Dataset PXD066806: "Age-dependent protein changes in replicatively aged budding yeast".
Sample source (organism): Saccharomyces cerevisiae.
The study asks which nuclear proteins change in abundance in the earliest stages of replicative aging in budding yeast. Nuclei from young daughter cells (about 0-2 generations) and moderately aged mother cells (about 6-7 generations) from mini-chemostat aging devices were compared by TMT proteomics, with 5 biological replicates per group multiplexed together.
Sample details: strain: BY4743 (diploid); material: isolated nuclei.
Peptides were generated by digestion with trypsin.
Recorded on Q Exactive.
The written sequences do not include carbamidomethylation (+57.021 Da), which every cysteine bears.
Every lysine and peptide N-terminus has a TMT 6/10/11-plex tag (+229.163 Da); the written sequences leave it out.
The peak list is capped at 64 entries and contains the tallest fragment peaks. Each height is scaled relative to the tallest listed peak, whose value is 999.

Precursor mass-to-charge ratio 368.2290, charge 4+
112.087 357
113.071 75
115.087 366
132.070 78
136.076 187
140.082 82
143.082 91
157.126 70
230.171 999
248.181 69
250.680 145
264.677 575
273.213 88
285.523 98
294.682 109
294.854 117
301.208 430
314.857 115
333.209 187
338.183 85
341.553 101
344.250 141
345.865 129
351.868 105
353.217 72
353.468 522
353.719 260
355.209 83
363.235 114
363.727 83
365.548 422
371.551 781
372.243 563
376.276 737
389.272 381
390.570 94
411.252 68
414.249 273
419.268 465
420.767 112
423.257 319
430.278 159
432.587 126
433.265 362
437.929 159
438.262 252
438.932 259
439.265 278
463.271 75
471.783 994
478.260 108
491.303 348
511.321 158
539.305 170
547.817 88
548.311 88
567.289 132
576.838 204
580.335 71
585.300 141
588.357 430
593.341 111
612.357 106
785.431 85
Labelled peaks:
- y(1), 376.276
- y(2), 491.303
- y(3), 588.357
- y(3)^2+, 294.682
- y(5)^2+, 423.257
- y(6)^2+, 471.783
- y(6)^3+, 314.857
- y(8)^3+, 390.570
- b(1), 301.208
- b(2), 372.243
- b(3)^2+, 264.677
- b(5)^2+, 363.727
- b(6)^3+, 294.854
- b(8)^2+, 547.817
- b(8)^3+, 365.548
- y(5)-18^2+, 414.249
- y(6)-17^2+, 463.271
- y(8)-17^2+, 576.838
- b(3)-17, 511.321
- b(6)-17^2+, 433.265
- b(8)-17^2+, 539.305
- a(1), 273.213
- a(2), 344.250
- RPT internal, 355.209
- PTRPD internal, 567.289
- immonium R-17, 112.087
- whole tag, 230.171
Peptide: AARPTRPDK
Confidence in the match: confident, 99%
PTMs: only the fixed ones
Chemical formula: C58[13C]8H114N18[15N]2O17
Precursor mass error: -0.7 ppm
Matched intensity: 56%
Cleavages seen: 8 of 8
Precursor neutral mass: 1468.887 Da